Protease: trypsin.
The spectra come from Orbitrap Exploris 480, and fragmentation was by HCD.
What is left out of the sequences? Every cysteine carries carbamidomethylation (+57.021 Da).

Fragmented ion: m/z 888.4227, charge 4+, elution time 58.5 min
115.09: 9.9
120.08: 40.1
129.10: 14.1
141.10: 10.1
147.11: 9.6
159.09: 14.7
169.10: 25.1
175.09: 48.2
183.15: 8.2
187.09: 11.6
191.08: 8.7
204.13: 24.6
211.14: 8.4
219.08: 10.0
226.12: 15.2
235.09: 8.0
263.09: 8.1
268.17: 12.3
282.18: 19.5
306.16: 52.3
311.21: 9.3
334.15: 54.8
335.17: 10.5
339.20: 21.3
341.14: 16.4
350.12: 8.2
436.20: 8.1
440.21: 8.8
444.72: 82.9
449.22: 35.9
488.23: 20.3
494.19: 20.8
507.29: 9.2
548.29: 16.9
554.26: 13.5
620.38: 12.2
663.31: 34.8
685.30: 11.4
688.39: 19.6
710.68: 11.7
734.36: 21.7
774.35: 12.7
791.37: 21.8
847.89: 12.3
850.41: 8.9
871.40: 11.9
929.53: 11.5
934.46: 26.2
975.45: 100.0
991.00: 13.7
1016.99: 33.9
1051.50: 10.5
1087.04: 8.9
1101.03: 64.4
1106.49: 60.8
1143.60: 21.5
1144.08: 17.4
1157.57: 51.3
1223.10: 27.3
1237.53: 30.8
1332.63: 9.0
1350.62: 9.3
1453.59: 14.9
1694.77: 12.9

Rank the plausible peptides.
FWCTWQTDRGDKLPLGAPALMMSPQDVNMGK, 0.99

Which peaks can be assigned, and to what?
120.08 [imm. F]; 129.10 [y1-H2O]; 141.10 [internal-AP-CO]; 147.11 [y1]; 159.09 [imm. W]; 169.10 [internal-AP]; 183.15 [internal-LP-CO]; 191.08 [internal-MS-CO]; 204.13 [y2]; 211.14 [internal-LP]; 219.08 [internal-MS]; 226.12 [internal-PQ]; 235.09 [internal-MM-CO]; 263.09 [internal-MM]; 268.17 [internal-PLG]; 282.18 [internal-PAL]; 306.16 [a2]; 334.15 [b2]; 335.17 [y3]; 339.20 [internal-PLGA]; 341.14 [internal-PQD]; 350.12 [internal-MMS]; 436.20 [y8-NH3²⁺]; 440.21 [internal-PQDV]; 444.72 [y8²⁺]; 449.22 [y4]; 488.23 [y9²⁺]; 494.19 [b3]; 507.29 [internal-PLGAPA]; 548.29 [y5]; 554.26 [internal-PQDVN]; 663.31 [y6]; 685.30 [internal-PQDVNM]; 710.68 [b18³⁺]; 734.36 [b19³⁺]; 774.35 [y7-NH3]; 791.37 [y7]; 847.89 [b13²⁺]; 871.40 [y8-NH3]; 975.45 [y9]; 1016.99 [b17²⁺]; 1101.03 [b19²⁺]; 1106.49 [y10]; 1157.57 [b20²⁺]; 1223.10 [b21²⁺]; 1237.53 [y11]; 1350.62 [y12]; 1453.59 [b11]; 1694.77 [b13]

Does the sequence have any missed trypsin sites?
The count is 2, after R9 and K12.

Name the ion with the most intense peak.
The annotation at m/z 975.45 is y9, which stands for the last 9 residues (SPQDVNMGK), charge 1+.